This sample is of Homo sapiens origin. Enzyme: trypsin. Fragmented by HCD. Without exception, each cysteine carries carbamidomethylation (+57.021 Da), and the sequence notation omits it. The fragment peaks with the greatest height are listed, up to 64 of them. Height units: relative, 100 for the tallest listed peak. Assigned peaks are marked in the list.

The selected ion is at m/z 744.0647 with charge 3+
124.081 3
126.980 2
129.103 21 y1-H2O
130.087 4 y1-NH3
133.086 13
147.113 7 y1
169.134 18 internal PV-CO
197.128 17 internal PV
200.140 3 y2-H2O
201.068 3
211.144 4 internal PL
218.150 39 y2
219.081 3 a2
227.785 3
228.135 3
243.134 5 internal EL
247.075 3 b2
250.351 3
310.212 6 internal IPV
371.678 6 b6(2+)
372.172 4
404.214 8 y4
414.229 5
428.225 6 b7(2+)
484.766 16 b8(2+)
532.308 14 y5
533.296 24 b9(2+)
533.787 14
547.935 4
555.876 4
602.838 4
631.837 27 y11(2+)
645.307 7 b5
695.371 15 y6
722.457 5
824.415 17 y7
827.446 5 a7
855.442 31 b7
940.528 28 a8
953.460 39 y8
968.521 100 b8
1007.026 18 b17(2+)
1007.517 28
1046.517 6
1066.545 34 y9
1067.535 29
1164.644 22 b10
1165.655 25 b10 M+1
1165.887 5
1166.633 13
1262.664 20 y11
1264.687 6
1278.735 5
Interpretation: MDELRPLIPVLEEYKADAK, probability 99%
Chemical formula: C100H164N24O31S
Precursor error: +0.3 ppm
Measured neutral mass: 2229.172 Da